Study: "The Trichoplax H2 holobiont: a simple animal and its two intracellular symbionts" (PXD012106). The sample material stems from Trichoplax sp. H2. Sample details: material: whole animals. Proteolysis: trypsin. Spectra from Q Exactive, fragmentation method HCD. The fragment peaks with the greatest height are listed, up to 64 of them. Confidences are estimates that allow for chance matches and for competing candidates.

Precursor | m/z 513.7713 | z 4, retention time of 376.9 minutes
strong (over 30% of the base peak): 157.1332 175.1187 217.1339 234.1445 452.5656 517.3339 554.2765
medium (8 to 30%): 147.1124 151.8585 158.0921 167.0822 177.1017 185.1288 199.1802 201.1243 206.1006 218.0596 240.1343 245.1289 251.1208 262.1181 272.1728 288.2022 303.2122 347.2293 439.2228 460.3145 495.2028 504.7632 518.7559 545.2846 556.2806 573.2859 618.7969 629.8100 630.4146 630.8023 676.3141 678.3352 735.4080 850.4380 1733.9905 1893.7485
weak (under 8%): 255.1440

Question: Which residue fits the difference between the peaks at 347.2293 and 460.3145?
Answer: That is a gap of 113.0852, so it matches leucine or isoleucine (L/I) (residue mass 113.0841).

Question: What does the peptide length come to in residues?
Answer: Residues: 19.

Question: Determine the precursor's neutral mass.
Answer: The expression (m/z − 1.00728) × 4 evaluates to 2051.056 Da.

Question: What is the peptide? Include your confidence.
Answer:
1) LKAEHNEDVAEDAIGIISK - 98%

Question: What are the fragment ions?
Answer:
mz,ion
147.1124,y1
234.1445,y2
347.2293,y3
460.3145,y4
517.3339,y5
518.7559,b9++
554.2765,b10++
618.7969,b11++
630.4146,y6
676.3141,b12++